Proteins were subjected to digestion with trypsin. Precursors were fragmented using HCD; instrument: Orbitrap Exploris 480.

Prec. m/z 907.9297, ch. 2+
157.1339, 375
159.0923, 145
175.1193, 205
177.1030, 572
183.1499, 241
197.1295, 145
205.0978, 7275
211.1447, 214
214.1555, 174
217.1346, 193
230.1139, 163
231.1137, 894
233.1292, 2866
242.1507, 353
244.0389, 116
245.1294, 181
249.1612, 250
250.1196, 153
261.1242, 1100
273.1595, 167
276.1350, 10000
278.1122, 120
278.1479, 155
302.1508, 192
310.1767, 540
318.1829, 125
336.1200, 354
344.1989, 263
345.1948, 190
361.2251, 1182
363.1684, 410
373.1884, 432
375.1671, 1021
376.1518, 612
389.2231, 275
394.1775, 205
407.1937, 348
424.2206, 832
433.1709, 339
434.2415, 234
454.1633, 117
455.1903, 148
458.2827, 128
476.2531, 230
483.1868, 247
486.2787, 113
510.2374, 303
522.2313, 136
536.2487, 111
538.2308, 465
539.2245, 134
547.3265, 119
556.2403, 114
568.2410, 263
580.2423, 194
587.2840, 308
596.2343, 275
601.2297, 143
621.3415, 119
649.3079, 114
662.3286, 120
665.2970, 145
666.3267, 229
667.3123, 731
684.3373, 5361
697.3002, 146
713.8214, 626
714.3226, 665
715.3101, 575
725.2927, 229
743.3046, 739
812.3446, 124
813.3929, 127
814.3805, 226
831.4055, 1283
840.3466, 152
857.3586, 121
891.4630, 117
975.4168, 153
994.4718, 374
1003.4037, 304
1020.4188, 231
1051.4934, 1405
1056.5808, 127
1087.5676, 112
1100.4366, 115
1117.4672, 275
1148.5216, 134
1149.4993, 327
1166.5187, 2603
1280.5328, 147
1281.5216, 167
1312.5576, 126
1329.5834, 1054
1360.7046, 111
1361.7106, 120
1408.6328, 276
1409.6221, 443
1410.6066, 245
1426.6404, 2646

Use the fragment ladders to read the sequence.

The precursor sits at m/z 907.9297 with charge 2+, so the neutral mass is 1813.845 Da.

The y series is read from the C-terminus and starts from water plus a proton (19.018):
y2 310.1767: +291.1589 = a gap that could be K + Y
y3 424.2206: +114.0439 = N
y4 587.2840: +163.0634 = Y
y5 684.3373: +97.0533 = P
y6 831.4055: +147.0682 = F
y7 994.4718: +163.0663 = Y
y8 1051.4934: +57.0216 = G
y9 1166.5187: +115.0253 = possibly D
y10 1329.5834: +163.0647 = Y
y11 1426.6404: +97.0570 = P
Gap from the last y ion to MH+: 388.21 = an unread stretch

b ladder, read from the N-terminal end, beginning with a proton (1.007):
b2 205.0978: +204.0905 = a gap that could be F + G
b3 276.1350: +71.0372 = A
b4 389.2231: +113.0881 = L/I

From these steps alone: <gap 204.0905>ALPY<gap 115.0253>GYFPYN<gap 291.1589>. Leu and Ile weigh the same, so both are written L.

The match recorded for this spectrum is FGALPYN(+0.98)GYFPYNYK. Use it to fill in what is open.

The gap of 204.0905 is FG, calculated 204.090.
The gap of 115.0253 is N(+0.98), calculated 115.027.
The gap of 291.1589 is YK, calculated 291.158.
Peptide mass: 1813.835 Da (calculated).

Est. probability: 99%
Assignments:
b3+	276.1350
b2+	205.0978
y5+	684.3373
internal-PY-CO	233.1292
y11+	1426.6404
y9+	1166.5187
y8+	1051.4934
y6+	831.4055
a4+	361.2251
internal-PY	261.1242
y10+	1329.5834
internal-PYN	375.1671
y3+	424.2206
internal-PYN(+0.98)GYF	743.3046
y5-NH3+	667.3123
y11++ M+1	714.3226
y11++	713.8214
internal-PYN(+0.98)	376.1518
a2+	177.1030
y2+	310.1767
internal-PYNY	538.2308
y11-NH3+	1409.6221
y7+	994.4718
internal-YN(+0.98)G	336.1200
internal-GAL	242.1507
y3-NH3+	407.1937
internal-PYN(+0.98)G	433.1709
y9-NH3+	1149.4993
y4+	587.2840
b4+	389.2231
internal-PYN(+0.98)GY	596.2343
internal-N(+0.98)GYF	483.1868
internal-LP-CO	183.1499
y6-NH3+	814.3805
internal-LP	211.1447
internal-FP-CO	217.1346
internal-FP	245.1294
internal-YN-CO	250.1196
y10++	665.2970
y10-NH3+	1312.5576
internal-YN	278.1122